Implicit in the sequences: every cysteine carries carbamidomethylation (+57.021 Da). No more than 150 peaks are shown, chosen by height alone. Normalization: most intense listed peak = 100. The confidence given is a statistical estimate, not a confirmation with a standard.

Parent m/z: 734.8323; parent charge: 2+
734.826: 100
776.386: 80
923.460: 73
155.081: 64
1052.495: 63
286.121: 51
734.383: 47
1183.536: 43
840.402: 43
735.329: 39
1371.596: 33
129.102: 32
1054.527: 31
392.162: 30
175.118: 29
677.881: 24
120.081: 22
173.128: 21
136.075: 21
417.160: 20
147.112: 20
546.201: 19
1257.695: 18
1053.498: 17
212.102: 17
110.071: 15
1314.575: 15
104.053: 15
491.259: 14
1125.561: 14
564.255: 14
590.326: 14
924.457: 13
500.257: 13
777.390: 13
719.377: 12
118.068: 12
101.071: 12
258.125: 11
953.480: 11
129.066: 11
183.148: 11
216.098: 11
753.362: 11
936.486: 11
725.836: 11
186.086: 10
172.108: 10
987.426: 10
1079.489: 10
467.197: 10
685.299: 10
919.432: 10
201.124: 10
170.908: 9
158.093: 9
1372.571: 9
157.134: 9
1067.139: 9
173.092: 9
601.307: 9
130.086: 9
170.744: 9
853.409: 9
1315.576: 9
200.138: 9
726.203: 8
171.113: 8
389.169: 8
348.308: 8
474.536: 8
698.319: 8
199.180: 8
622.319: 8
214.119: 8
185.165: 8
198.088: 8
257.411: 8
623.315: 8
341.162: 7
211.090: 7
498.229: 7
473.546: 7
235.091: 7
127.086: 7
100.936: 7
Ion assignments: Q immonium = 101.071, M immonium = 104.053, F immonium = 120.081, a2 = 127.086, b2 = 155.081, y1-NH3 = 158.093, y1 = 175.118, internal QS-H2O = 198.088, internal QS = 216.098, a3 = 258.125, b3 = 286.121, a4 = 389.169, b4 = 417.160, y4 = 491.259, b5 = 546.201, y5 = 590.326, p++ = 734.826, p++ M+1 = 735.329, y7 = 776.386, y7 M+1 = 777.390, y8 = 923.460, y8 M+1 = 924.457, y9 = 1052.495, y9 M+1 = 1053.498, y10 = 1183.536, y11 = 1314.575, y11 M+1 = 1315.576, y12 = 1371.596
Proposed peptide: PGMMEFGEVQSTR, 99%
Modified residues: none; Formula: C61H97N17O21S2; Precursor error: +1.0 ppm; Bond coverage: 9 of 12; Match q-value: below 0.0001; Species: Marchantia polymorpha; Order not shown by the fragments: G7-E8, Q10-T12

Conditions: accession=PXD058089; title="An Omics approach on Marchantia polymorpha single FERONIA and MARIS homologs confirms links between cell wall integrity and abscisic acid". Sample from Marchantia polymorpha. Sample details: run type: fraction series; material: thallus with rhizoids; pooled conditions: Tak-1, Tak-2, Mpfer-1, Mpmri-1; extract: strong cation exchange fractionation; fraction: SCX fraction 8. Proteins were cut into peptides with trypsin. For these measurements the instrument was Q Exactive Plus and fragmentation was done by HCD.